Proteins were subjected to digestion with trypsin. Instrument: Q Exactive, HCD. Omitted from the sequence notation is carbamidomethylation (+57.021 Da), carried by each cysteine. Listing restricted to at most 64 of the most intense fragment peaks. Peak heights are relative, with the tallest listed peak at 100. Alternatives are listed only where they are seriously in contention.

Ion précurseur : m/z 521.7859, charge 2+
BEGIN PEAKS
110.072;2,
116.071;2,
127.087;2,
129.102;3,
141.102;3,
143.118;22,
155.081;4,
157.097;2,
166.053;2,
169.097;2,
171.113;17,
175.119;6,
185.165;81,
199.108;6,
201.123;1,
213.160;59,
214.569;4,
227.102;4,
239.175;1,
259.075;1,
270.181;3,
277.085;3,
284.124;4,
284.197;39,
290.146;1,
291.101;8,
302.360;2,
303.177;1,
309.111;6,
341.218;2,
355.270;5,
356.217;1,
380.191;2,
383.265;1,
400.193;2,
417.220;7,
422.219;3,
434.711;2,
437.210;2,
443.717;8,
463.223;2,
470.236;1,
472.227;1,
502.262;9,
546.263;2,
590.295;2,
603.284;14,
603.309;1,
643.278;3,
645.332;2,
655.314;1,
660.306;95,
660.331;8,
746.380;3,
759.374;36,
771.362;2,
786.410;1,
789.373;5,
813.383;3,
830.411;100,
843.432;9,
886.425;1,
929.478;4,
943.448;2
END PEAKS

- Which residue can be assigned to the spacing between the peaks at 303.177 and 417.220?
  Observed 114.043, residue mass 114.043, matched to asparagine (N).

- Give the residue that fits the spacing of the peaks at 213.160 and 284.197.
  With a residue mass of 71.037, alanine (A) matches the gap of 71.037.

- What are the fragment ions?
    830.411 y8+
  660.306 y6+
  185.165 a2+
  213.160 b2+
  284.197 b3+
  759.374 y7+
  143.118 int. VA-CO
  171.113 int. VA
  603.284 y5+
  417.220 y3+
  175.119 y1+
  355.270 a4+
  929.478 y9+
  270.181 int. VAV
  129.102 int. VG-CO
  813.383 y8-NH3+
  643.278 y6-NH3+
  380.191 y7++
  546.263 y4+
  157.097 int. VG
  400.193 y3-NH3+
  303.177 y2+
  383.265 b4+

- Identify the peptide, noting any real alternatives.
  LVAVGGENQR
Assignment confidence: 0.99

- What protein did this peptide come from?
  Chaperone SurA (surA, Q5ZYR3), residues 269 to 278.